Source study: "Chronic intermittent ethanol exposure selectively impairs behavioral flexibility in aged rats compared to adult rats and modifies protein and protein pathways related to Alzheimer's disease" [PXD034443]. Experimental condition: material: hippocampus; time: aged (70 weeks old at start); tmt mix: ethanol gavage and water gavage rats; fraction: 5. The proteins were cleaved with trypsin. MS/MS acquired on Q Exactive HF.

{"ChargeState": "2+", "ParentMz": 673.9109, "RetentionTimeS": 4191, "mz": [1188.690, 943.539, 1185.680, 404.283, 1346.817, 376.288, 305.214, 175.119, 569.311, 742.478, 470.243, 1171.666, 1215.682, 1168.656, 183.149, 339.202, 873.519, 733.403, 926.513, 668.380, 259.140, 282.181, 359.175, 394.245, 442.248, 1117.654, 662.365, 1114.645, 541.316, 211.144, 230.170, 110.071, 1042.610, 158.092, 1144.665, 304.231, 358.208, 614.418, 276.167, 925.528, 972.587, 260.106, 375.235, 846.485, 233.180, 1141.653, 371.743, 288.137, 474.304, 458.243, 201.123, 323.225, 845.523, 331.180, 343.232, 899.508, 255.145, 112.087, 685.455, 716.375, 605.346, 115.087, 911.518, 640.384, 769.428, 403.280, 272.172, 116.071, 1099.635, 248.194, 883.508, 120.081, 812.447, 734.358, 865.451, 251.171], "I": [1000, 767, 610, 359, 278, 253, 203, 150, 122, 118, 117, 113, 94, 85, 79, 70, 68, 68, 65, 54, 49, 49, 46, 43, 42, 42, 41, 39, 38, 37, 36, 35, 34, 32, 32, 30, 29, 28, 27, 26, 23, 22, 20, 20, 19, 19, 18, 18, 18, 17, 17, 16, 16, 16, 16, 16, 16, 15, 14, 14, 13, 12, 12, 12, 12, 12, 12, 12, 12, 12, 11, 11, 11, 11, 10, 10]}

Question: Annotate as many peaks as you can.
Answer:
y1 +R: 175.119
y2 +T: 276.167
y3 +V: 375.235
y4 +V: 474.304
y5 +M: 605.346
y6 +G: 662.365
y7 +A: 733.403
y8 +I: 846.485
y9 +P: 943.539
b1 +(tmtpro)-V: 404.283
b3 +PI: 614.418
b4 +A: 685.455
b5 +G: 742.478
b6 +M: 873.519
b7 +V: 972.587
y1-NH3: 158.092
y2-NH3: 259.140
y3-NH3: 358.208
y7-NH3: 716.375
y9-H2O: 925.528
y9-NH3: 926.513
a1: 376.288
a6: 845.523
precursor: 1346.817
internal-AGM: 260.106
internal-PIA: 282.181
internal-GMV: 288.137
internal-PIAG: 339.202
internal-AGMV: 359.175
internal-PIAGM: 470.243
internal-PIAGMV: 569.311
imm(R-NH3): 112.087
whole tag: 305.214

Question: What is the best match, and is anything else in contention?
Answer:
1. (tmtpro)-VPIAGMVVTR [99%]

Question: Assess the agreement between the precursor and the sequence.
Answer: The m/z should be 673.9111 in theory, so the error is -0.3 ppm.

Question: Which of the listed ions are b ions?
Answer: b1, b3, b4, b5, b6 and b7.

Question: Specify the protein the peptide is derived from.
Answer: Rho guanine nucleotide exchange factor 6 (Arhgef6, Q5XXR3), residues 496 to 505 (other genes whose proteins hold it: 1).

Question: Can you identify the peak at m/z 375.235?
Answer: m/z: 375.235 | Ion: y3 | Description: the last 3 residues (VTR), charge 1+